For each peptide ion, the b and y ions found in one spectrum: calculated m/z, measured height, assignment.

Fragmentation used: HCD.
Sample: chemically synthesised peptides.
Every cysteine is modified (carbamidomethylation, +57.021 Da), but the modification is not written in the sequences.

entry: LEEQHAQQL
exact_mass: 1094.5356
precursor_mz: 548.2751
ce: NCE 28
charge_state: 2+
ms2:
  132.1019: 12  # y1
  243.1339: 100  # b2
  260.1605: 21  # y2
  319.1506: 2  # b5^2+
  354.6692: 2  # b6^2+
  372.1765: 6  # b3
  388.2191: 2  # y3
  418.6985: 23  # b7^2+
  427.2118: 36  # y7^2+
  459.2562: 1  # y4
  482.7278: 29  # b8^2+
  491.7331: 2  # y8^2+
  500.2351: 2  # b4
  596.3151: 10  # y5
  637.2940: 11  # b5
  708.3311: 22  # b6
  836.3897: 89  # b7
  853.4163: 43  # y7
  964.4483: 20  # b8
  982.4589: 19  # y8

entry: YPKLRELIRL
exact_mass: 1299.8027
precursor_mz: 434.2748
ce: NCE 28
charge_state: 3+
ms2:
  261.1234: 2  # b2
  400.2610: 2  # y6^2+
  456.8031: 9  # y7^2+
  520.8506: 30  # y8^2+
  569.3770: 100  # y9^2+

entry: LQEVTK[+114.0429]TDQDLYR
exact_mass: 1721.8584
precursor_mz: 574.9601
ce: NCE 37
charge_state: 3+
ms2:
  175.1190: 22  # y1
  242.1499: 34  # b2
  338.1823: 18  # y2
  371.1925: 13  # b3
  451.2664: 43  # y3
  470.2609: 1  # b4
  566.2933: 31  # y4
  571.3086: 1  # b5
  576.7858: 6  # y8^2+
  627.3097: 7  # y9^2+
  694.3519: 50  # y5
  809.3788: 47  # y6
  910.4265: 100  # y7
  1152.5643: 17  # y8
  1253.6121: 16  # y9
  1352.6804: 3  # y10

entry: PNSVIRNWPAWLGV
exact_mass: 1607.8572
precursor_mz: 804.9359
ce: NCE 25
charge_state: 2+
ms2:
  175.1077: 3  # y2
  212.1030: 7  # b2
  288.1918: 11  # y3
  299.1350: 4  # b3
  398.2034: 4  # b4
  474.2711: 11  # y4
  484.2591: 3  # b8^2+
  511.2875: 4  # b5
  532.7855: 5  # b9^2+
  568.3040: 41  # b10^2+
  642.3610: 27  # y6
  661.3436: 100  # b11^2+
  667.3886: 4  # b6
  717.8857: 66  # b12^2+
  746.3964: 24  # b13^2+
  781.4315: 5  # b7
  828.4403: 3  # y7
  967.5108: 39  # b8
  1064.5636: 3  # b9
  1098.5844: 5  # y9
  1135.6007: 34  # b10
  1211.6683: 6  # y10
  1310.7368: 1  # y11
  1321.6801: 16  # b11
  1397.7688: 4  # y12

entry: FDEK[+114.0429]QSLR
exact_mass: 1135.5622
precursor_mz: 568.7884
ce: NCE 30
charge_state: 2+
ms2:
  175.1190: 43  # y1
  263.1026: 59  # b2
  288.2030: 17  # y2
  373.2194: 13  # y5^2+
  375.2350: 67  # y3
  392.1452: 17  # b3
  437.7407: 31  # y6^2+
  495.2542: 41  # y7^2+
  503.2936: 100  # y4
  634.2831: 19  # b4
  745.4315: 62  # y5
  762.3417: 8  # b5
  849.3737: 5  # b6
  874.4741: 77  # y6
  962.4578: 8  # b7
  989.5010: 67  # y7

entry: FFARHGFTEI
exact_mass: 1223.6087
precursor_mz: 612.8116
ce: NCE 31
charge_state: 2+
ms2:
  132.1019: 10  # y1
  261.1445: 4  # y2
  295.1441: 20  # b2
  358.6850: 10  # b6^2+
  362.1922: 10  # y3
  432.2192: 41  # b7^2+
  465.7432: 10  # y8^2+
  482.7430: 46  # b8^2+
  522.2823: 22  # b4
  539.2775: 14  # y9^2+
  547.2643: 100  # b9^2+
  659.3412: 20  # b5
  703.3409: 8  # y6
  716.3627: 12  # b6
  859.4421: 8  # y7
  863.4311: 42  # b7
  930.4792: 45  # y8
  964.4788: 14  # b8
  1077.5476: 10  # y9
  1093.5214: 14  # b9

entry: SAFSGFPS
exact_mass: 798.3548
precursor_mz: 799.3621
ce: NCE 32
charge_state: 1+
ms2:
  159.0764: 4  # b2
  306.1448: 11  # b3
  350.1711: 100  # y3
  393.1768: 5  # b4
  407.1925: 35  # y4
  450.1983: 5  # b5
  494.2245: 15  # y5
  641.2930: 10  # y6

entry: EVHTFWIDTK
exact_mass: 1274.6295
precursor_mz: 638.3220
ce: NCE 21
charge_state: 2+
ms2:
  147.1128: 4  # y1
  229.1183: 4  # b2
  248.1605: 72  # y2
  363.1874: 9  # y3
  366.1772: 25  # b3
  467.2249: 9  # b4
  476.2715: 6  # y4
  524.2665: 100  # y8^2+
  573.8007: 18  # y9^2+
  614.2933: 6  # b5
  662.3508: 13  # y5
  800.3726: 9  # b6
  809.4192: 17  # y6
  910.4669: 30  # y7
  913.4567: 7  # b7
  1028.4836: 40  # b8
  1047.5258: 9  # y8
  1129.5312: 3  # b9

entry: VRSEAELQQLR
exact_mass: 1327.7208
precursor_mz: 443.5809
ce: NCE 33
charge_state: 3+
ms2:
  175.1190: 23  # y1
  236.6293: 1  # b4^2+
  256.1768: 4  # b2
  272.1479: 1  # b5^2+
  288.2030: 14  # y2
  329.2057: 2  # y5^2+
  336.6692: 2  # b6^2+
  343.2088: 2  # b3
  416.2616: 48  # y3
  472.2514: 29  # b4
  543.2885: 42  # b5
  544.3202: 72  # y4
  657.4042: 24  # y5
  672.3311: 100  # b6
  785.4152: 11  # b7
  786.4468: 6  # y6
  913.4738: 2  # b8

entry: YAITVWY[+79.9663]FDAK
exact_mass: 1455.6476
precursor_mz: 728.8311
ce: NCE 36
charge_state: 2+
ms2:
  147.1128: 21  # y1
  218.1499: 38  # y2
  235.1077: 100  # b2
  333.1768: 18  # y3
  348.1918: 6  # b3
  449.2395: 9  # b4
  480.2453: 44  # y4
  723.2750: 47  # y5
  909.3542: 79  # y6
  1008.4227: 33  # y7
  1109.4703: 38  # y8
  1222.5544: 4  # y9